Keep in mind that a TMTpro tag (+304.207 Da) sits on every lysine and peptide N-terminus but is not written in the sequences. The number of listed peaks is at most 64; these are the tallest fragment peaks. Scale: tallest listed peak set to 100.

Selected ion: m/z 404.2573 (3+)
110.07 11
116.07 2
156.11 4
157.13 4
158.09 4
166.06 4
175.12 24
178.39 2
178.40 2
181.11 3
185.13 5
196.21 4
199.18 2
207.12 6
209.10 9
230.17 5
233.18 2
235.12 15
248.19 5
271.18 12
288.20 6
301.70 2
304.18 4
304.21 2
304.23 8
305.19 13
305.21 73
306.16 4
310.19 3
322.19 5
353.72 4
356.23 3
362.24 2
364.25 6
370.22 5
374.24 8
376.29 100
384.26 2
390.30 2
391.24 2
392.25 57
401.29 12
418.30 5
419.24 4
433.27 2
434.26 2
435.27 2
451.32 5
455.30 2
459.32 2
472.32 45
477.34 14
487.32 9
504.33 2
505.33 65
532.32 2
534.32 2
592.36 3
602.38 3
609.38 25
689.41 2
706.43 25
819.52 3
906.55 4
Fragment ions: 110.07: immonium H, 157.13: int(AI-CO), 158.09: y1-NH3, 175.12: y1, 181.11: int(HA-CO), 185.13: int(AI), 207.12: int(PH-CO), 209.10: int(HA), 235.12: int(PH), 271.18: y2-NH3, 288.20: y2, 305.19: y5^2, 305.21: cleaved tag, 306.16: int(PHA), 322.19: int(HAI), 353.72: y6^2, 364.25: a1, 370.22: b4^2, 384.26: y3-NH3, 392.25: b1, 401.29: y3, 419.24: int(LPHA), 435.27: int(HAIL), 455.30: y4-NH3, 472.32: y4, 477.34: a2, 487.32: b2-H2O, 505.33: b2, 532.32: int(PHAIL), 592.36: y5-NH3, 602.38: b3, 609.38: y5, 689.41: y6-NH3, 706.43: y6, 819.52: y7
Ranking:
1) SLPHAILR - near certain
PTMs: only the fixed ones
Calculated monoisotopic mass: 1209.7518 Da
Error: -1.5 ppm
Share of listed intensity explained: 72%
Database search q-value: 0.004
From protein: Actin (ACT1, P60010)
Protein positions: 170-177
Taxon: Saccharomyces cerevisiae
Order not fixed by the main ion series: none

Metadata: The sample is from Saccharomyces cerevisiae. Conditions of this sample: strain: W303; material: cells; genotype: wild type; medium: YEPD (yeast extract, peptone, glucose); method: TMT isobaric labelling. Enzyme used for proteolysis: trypsin. Fragment ions were generated by HCD.